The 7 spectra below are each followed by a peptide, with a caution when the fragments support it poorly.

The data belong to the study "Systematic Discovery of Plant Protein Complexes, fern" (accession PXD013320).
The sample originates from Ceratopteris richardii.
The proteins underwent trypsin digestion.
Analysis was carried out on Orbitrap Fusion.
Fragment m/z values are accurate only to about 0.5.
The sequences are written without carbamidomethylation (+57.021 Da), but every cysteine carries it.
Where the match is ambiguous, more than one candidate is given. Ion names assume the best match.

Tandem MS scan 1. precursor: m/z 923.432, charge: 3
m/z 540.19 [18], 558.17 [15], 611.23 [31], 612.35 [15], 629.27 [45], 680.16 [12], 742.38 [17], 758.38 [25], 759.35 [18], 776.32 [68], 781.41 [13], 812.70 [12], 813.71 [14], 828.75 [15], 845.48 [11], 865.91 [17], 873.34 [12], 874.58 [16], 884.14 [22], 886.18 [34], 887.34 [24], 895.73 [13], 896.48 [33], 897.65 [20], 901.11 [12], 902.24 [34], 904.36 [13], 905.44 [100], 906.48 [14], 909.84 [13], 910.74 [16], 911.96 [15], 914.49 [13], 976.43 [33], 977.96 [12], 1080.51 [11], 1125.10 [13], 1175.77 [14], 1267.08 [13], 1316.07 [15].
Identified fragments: 781.41 y7, 896.48 y8 +D, 1080.51 y10 +PS, 1316.07 y23²⁺, 1125.10 b19²⁺, 1175.77 b20²⁺ +T, 874.58 b23³⁺ +SLA, 976.43 b8 or y17²⁺, 897.65 y8 13C
Sequence: HTDAYLDCHLM(+15.99)VTNPSDYVTSLAK picked at isotope +1
Conf.: 60%
Other possibilities: other 40%

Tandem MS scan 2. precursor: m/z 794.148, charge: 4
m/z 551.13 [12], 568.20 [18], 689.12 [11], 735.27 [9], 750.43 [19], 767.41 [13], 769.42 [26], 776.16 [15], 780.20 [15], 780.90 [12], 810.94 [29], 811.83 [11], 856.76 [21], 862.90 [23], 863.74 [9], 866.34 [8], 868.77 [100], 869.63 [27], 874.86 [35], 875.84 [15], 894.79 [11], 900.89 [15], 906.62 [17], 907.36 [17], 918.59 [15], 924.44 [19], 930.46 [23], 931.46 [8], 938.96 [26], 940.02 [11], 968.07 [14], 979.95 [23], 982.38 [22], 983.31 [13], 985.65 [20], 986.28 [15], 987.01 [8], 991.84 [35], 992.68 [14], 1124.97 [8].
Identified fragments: 874.86 y17²⁺, 938.96 y18²⁺ +Q, 982.38 y19²⁺ +S, 1124.97 y22²⁺ +PST, 991.84 y30³⁺, 568.20 b6, 767.41 y15²⁺ or b16-H2O²⁺, 810.94 y16²⁺ or b17-H2O²⁺, 868.77 y26³⁺ or b18-H2O²⁺
Sequence: VVAIANPSNGPSTSQQSDYVAAISSLHSASGR picked at isotope +2
Conf.: 85%
Other possibilities: other 15%

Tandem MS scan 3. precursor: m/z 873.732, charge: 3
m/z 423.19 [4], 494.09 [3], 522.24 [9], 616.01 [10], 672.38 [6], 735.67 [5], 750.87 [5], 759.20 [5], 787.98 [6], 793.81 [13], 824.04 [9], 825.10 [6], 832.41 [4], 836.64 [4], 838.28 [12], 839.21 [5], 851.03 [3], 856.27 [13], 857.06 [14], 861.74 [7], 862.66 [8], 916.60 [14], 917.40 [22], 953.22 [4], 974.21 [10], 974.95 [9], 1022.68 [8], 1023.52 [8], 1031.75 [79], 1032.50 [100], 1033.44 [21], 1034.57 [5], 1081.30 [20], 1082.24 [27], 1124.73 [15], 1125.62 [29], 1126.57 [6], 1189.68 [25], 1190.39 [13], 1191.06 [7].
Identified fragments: 616.01 y12²⁺, 672.38 y13²⁺ +I, 824.04 y16²⁺ +ESS, 917.40 y18²⁺ +GE, 974.21 y19²⁺ +N, 1031.75 y20²⁺ +D, 1081.30 y21²⁺ +V, 1124.73 y22²⁺ +S, 974.95 b20²⁺, 1032.50 b21²⁺ +D, 1125.62 y11-H2O, 793.81 b16-H2O²⁺
Sequence: EIESVDNGEESSISAGN(+0.98)ASADRPQR
Conf.: 40%
Other possibilities: other 60%

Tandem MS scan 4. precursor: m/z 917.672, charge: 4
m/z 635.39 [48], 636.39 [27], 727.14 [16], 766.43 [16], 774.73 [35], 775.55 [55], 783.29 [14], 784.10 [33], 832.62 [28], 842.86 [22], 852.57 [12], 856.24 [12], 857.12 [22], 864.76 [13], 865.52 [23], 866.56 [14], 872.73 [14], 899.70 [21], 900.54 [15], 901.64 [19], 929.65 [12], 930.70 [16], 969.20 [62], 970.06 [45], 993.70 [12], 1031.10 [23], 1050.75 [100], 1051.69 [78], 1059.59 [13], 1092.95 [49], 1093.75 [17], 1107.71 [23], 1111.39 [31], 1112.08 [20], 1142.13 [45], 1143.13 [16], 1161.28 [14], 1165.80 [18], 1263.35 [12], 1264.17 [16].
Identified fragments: 635.39 y5, 832.62 y14²⁺, 969.20 y16²⁺ +SW, 1050.75 y17²⁺ +Y, 1263.35 y22²⁺, 1092.95 y28³⁺, 783.29 b15²⁺, 864.76 b16²⁺ +Y, 1107.71 b20²⁺
Sequence: GNAM(+15.99)WNELHAPSGALYSWDPNSTYVHDPPFFK picked at isotope +3
Conf.: 80%
Other possibilities: other 20%

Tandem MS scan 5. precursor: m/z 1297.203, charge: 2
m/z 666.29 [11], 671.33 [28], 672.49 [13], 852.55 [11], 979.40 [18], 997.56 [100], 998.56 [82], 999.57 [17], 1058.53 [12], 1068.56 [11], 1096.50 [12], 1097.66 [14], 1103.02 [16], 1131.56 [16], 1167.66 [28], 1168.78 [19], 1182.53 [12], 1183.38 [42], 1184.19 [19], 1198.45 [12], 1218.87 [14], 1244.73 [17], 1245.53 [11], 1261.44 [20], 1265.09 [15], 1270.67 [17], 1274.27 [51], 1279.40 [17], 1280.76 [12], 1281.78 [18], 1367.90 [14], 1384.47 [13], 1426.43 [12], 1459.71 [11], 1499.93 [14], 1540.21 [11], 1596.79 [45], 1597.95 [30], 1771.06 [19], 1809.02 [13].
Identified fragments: 671.33 y6, 997.56 y9 +PTK, 1096.50 y10 +V, 1167.66 y11 +A, 1280.76 y12 +L, 1182.53 y23²⁺, 1596.79 b17, 1131.56 b23²⁺, 1068.56 b12-H2O, 1058.53 a12, 672.49 y6 13C, 1168.78 y11 13C, 1597.95 b17 13C
Sequence: SAAPAVAEQGGFQVLAVPTKPIEGQK
Conf.: 90%

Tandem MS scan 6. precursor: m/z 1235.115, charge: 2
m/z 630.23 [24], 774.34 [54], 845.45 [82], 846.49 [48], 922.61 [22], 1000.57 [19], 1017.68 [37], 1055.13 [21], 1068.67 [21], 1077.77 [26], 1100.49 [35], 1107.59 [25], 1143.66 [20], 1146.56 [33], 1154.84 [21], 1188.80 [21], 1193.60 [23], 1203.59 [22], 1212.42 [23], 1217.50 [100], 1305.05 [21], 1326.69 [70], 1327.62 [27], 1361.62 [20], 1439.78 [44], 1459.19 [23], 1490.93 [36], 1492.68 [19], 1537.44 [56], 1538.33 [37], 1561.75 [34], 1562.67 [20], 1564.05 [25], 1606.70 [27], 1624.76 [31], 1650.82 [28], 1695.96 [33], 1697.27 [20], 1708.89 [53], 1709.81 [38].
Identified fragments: 845.45 y7, 1017.68 y9 +TA, 1146.56 y10 +E, 1361.62 y12 +NT, 1490.93 y13 +E, 1561.75 y14 +A, 1708.89 y15 +F, 1077.77 y20²⁺, 1107.59 b10, 1000.57 y9-NH3, 1068.67 y20-H2O²⁺, 630.23 b6-NH3, 1203.59 b11-H2O, 1606.70 b15-NH3, 1193.60 a11, 846.49 y7 13C, 1562.67 y14 13C, 1709.81 y15 13C
Sequence: QWFGAGIFAENTETAPVNIFQK picked at isotope +1
Conf.: 90%

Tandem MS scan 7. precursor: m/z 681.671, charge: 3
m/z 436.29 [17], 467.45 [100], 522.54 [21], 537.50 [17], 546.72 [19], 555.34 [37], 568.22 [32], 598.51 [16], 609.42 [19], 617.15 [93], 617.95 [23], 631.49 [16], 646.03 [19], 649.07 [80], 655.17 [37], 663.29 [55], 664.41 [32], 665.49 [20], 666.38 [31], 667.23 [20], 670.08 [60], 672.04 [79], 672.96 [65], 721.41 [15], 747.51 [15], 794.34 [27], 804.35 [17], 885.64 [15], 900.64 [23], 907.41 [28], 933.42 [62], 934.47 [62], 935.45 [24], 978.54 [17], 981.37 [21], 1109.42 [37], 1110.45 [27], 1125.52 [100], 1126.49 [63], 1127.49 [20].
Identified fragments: 436.29 y4, 721.41 y7 +TAL, 933.42 y9 +PD, 467.45 y9²⁺, 981.37 b9, 1109.42 b10 +Q, 555.34 b10²⁺, 747.51 b14²⁺, 804.35 b15²⁺ +L, 1110.45 b10 13C
Sequence: KFESTLSGMQPDTALAM(+15.99)AK picked at isotope +1
Conf.: 65%
Other possibilities: other 35%